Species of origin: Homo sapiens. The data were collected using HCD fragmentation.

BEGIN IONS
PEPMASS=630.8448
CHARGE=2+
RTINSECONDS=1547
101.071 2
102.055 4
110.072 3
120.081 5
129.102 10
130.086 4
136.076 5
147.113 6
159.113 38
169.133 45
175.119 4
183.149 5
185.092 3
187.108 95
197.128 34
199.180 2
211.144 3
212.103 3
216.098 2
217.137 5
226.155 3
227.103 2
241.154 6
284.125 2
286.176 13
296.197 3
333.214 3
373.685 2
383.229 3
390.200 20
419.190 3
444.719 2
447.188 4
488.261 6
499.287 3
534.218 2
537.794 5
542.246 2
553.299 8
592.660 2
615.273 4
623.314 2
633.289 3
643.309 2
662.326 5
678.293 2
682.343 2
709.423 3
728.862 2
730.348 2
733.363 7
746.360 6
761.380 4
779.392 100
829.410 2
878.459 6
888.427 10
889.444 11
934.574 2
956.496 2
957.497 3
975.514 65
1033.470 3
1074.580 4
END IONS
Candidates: {"SVVPVPEGYSVK": 0.99}
Share of listed intensity explained: 80%
Cleavages seen: 8 of 11
Precursor neutral mass: 1259.675 Da
Order taken from the database: S1-V2, G8-Y9, S10-V11
Peak identities: 102.06 is Imm-E; 129.10 is y1-H2O; 130.09 is y1-NH3; 136.08 is Imm-Y; 147.11 is y1; 159.11 is a2; 169.13 is int(VP-CO); 187.11 is b2; 197.13 is int(VP); 227.10 is int(PE); 284.13 is int(PEG); 286.18 is b3; 296.20 is int(VVP); 333.21 is y3; 383.23 is b4; 390.20 is y7++; 447.19 is int(PEGY); 488.26 is y9++; 534.22 is int(PEGYS); 537.79 is y10++; 553.30 is y5; 633.29 is int(PEGYSV); 643.31 is int(PVPEGY); 682.34 is y6; 761.38 is y7-H2O; 779.39 is y7; 878.46 is y8; 957.50 is y9-H2O; 975.51 is y9; 1074.58 is y10